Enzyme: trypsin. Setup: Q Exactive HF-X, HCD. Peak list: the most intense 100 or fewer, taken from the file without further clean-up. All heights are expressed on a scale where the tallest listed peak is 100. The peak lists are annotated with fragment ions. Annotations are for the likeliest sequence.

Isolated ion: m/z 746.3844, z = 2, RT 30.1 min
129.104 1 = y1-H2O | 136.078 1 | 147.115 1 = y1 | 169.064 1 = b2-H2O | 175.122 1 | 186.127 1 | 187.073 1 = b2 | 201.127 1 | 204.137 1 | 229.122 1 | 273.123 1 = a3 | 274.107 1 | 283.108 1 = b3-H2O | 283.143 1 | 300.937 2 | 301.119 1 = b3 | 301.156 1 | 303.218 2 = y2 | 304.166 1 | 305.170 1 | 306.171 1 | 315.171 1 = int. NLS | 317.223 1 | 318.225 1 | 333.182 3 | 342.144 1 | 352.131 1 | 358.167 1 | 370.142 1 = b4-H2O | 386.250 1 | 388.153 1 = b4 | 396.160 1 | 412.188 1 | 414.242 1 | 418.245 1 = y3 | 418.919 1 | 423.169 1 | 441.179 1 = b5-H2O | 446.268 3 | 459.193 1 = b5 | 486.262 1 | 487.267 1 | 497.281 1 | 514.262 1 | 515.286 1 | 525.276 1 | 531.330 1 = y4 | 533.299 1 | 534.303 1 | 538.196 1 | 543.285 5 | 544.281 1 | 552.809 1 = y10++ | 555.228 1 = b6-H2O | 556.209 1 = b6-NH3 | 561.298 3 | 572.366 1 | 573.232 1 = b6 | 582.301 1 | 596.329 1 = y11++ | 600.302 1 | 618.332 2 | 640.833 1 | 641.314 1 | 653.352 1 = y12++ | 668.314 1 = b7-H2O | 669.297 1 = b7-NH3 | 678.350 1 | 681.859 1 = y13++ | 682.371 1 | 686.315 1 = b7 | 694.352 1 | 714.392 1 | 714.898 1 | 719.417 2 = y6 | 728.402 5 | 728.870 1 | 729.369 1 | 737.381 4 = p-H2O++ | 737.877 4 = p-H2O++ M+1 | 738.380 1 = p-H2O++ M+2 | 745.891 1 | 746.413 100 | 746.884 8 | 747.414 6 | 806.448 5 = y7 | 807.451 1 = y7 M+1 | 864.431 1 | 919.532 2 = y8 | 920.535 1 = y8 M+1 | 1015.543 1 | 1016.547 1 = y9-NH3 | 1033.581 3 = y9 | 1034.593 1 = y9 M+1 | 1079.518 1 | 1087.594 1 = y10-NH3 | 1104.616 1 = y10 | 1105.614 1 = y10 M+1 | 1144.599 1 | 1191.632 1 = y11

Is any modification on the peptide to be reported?
No, nothing to report.

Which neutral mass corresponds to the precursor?
1490.754 Da, obtained as 2 × (m/z − 1.00728).

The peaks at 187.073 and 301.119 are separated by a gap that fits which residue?
The interval measures 114.046 and matches asparagine (N), residue mass 114.043.

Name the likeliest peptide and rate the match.
EGNSANLSTSIDRK - almost certain